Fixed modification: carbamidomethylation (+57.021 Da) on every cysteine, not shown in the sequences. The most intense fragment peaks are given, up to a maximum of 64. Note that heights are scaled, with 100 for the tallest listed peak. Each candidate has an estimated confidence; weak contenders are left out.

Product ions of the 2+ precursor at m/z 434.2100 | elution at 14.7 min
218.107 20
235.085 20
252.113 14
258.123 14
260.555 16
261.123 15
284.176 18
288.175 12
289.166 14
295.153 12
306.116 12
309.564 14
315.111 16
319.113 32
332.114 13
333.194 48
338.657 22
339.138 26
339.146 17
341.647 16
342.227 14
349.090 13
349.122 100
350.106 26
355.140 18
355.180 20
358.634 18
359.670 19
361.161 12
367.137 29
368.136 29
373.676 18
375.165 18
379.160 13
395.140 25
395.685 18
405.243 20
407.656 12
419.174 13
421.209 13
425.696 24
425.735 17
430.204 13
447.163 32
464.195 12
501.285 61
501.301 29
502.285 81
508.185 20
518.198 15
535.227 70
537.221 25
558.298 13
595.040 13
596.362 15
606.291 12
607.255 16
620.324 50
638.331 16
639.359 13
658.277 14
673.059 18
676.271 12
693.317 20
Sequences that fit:
- DNHPAWK: fairly high, 95%
Mods: none
Molecular formula: C39H54N12O11
Precursor mass error: +2.2 ppm
Backbone bonds with an ion: 5 of 6
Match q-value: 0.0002
Protein: Uncharacterized protein (CCNA_00318, A0A0H3C499)
Protein positions: 257-263
Taxon: Caulobacter vibrioides
Order taken from the database: D1-N2
Matched peaks: 333.194 -> y2+ | 501.285 -> y4+ | 638.331 -> y5+ | 367.137 -> b3+ | 464.195 -> b4+ | 535.227 -> b5+ | 361.161 -> b6++ | 349.122 -> b3-H2O+ | 350.106 -> b3-NH3+ | 447.163 -> b4-NH3+ | 518.198 -> b5-NH3+ | 339.138 -> a3+ | 425.696 -> parent-NH3++ | 355.180 -> internal-PAW

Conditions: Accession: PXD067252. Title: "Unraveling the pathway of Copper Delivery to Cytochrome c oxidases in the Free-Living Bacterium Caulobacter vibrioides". The sample derives from Caulobacter vibrioides NA1000. Conditions of this sample: strain: NA1000; material: whole cells. Digested with trypsin. The mass spectrometer was timsTOF Pro.